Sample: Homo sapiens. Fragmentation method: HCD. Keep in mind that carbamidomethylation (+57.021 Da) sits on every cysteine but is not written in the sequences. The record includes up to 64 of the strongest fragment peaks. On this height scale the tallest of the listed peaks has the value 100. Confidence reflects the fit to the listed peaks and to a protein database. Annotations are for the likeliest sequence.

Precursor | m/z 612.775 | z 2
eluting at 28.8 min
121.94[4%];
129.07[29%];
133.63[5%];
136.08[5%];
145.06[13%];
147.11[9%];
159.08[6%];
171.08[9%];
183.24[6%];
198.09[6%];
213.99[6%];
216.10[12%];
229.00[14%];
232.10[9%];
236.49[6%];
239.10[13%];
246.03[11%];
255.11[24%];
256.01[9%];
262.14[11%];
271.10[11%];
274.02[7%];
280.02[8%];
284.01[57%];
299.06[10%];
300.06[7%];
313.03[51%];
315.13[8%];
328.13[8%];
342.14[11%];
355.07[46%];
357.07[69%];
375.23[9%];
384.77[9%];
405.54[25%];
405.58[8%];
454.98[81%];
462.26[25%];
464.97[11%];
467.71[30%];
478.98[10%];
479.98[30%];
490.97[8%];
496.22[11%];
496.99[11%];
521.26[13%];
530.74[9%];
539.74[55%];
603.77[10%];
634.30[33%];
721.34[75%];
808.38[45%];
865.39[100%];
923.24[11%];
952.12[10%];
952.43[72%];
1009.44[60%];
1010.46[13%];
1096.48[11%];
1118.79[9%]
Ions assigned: 147.11 = y1 +K | 262.14 = y2 +D | 375.23 = y3 +L | 462.26 = y4 +S | 634.30 = y6 +GD | 721.34 = y7 +S | 808.38 = y8 +S | 865.39 = y9 +G | 952.43 = y10 +S | 1009.44 = y11 +G | 1096.48 = y12 +S | 129.07 = b2 +GA | 216.10 = b3 +S | 467.71 = y10-H2O++ | 496.22 = y11-H2O++ | 539.74 = y12-H2O++ | 198.09 = b3-H2O | 255.11 = b4-H2O | 342.14 = b5-H2O | 603.77 = prec-H2O++ | 145.06 = internal SG | 159.08 = internal AS | 232.10 = internal SGS
Proposed peptide: GASGSGSSGDSLDK (very strong, 99%)
PTMs: none | Elemental formula: C46H77N15O24 | Calculated mass: 1223.5266 Da | Share of listed intensity explained: 52% | Backbone bonds with an ion: 11 of 13 | Precursor neutral mass: 1223.535 Da | Residues whose order the peaks leave open: G1-A2, G9-D10